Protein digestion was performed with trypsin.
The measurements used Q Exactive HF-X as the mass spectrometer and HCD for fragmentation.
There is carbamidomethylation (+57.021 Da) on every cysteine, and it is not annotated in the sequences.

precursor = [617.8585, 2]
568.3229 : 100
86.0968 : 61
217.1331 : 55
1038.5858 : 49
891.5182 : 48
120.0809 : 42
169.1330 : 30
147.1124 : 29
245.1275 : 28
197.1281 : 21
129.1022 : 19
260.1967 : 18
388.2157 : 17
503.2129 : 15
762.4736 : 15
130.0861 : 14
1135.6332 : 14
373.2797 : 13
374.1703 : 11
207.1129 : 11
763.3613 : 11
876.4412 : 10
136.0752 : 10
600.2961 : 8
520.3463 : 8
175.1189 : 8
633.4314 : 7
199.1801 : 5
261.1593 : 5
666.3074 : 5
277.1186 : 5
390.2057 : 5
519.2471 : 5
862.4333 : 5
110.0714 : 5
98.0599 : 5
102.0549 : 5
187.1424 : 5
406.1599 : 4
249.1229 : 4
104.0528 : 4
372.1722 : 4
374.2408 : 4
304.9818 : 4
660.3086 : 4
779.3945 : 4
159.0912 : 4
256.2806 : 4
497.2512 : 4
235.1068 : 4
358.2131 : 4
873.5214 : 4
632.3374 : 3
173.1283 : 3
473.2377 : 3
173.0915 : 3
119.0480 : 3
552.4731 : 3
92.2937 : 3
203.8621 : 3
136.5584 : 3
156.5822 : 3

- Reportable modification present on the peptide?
  Yes, it carries deamidation on Q5.

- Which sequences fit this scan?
  VPFEQ[Deamidated]LFLLK
Reliability: 99%
Other possibilities: -

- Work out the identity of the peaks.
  [(568.32, "y9^2+"), (86.10, "imm L/I"), (217.13, "internal PF-CO"), (1038.59, "y8"), (891.52, "y7"), (120.08, "imm F"), (169.13, "a2"), (147.11, "y1"), (245.13, "internal PF"), (197.13, "b2"), (129.10, "y1-H2O"), (260.20, "y2"), (503.21, "internal PFEQ[Deamidated]"), (762.47, "y6"), (130.09, "y1-NH3"), (1135.63, "y9"), (373.28, "y3"), (374.17, "internal PFE"), (763.36, "internal PFEQ[Deamidated]LF"), (520.35, "y4"), (633.43, "y5"), (261.16, "internal LF"), (277.12, "internal FE"), (519.25, "internal FEQ[Deamidated]L"), (862.43, "b7"), (102.05, "imm E"), (406.16, "internal FEQ[Deamidated]"), (249.12, "internal FE-CO"), (374.24, "internal LFL"), (473.24, "b4")]